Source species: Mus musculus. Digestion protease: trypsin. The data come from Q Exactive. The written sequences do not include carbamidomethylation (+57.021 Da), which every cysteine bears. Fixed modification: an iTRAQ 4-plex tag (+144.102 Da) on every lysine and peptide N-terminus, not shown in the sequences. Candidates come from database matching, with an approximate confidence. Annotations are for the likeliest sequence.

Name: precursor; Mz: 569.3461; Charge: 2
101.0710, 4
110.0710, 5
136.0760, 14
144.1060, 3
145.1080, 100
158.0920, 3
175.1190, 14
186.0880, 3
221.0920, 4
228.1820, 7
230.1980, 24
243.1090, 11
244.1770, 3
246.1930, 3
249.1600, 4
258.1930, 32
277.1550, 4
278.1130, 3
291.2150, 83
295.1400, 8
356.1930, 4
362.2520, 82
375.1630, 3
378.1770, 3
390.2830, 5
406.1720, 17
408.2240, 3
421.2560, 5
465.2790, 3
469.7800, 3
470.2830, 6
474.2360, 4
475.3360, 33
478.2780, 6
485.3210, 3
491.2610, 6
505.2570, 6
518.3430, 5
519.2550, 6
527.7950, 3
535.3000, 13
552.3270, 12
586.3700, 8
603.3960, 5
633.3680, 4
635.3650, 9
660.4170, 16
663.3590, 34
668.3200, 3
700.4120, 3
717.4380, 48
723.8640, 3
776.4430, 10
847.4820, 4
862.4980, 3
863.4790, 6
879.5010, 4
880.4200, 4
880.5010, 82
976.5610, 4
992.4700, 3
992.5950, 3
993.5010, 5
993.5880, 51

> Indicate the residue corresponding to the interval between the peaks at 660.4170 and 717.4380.
gap=57.0210; residue=glycine (G); residue mass=57.0215

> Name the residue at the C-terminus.
K, that is, lysine.

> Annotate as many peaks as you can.
291.2150 y1 +K, 362.2520 y2 +A, 475.3360 y3 +I, 603.3960 y4 +Q, 660.4170 y5 +G, 717.4380 y6 +G, 880.5010 y7 +Y, 258.1930 b1 +I, 421.2560 b2 +Y, 478.2780 b3 +G, 535.3000 b4 +G, 663.3590 b5 +Q, 776.4430 b6 +I, 847.4820 b7 +A, 586.3700 y4-NH3, 700.4120 y6-NH3, 863.4790 y7-NH3, 230.1980 a1, 635.3650 a5, 158.0920 internal GQ-CO, 186.0880 internal GQ, 221.0920 internal YG, 243.1090 internal GGQ, 278.1130 internal YGG, 356.1930 internal GGQI, 406.1720 internal YGGQ, 101.0710 imm Q, 136.0760 imm Y, 145.1080 whole tag

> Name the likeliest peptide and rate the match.
- IYGGQIAK - 99%

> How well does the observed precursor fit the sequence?
The calculated m/z equals 569.3471; accordingly, the error equals -1.8 ppm.

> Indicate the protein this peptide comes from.
Inactive serine protease 39 (Prss39, O70169), residues 68 to 75.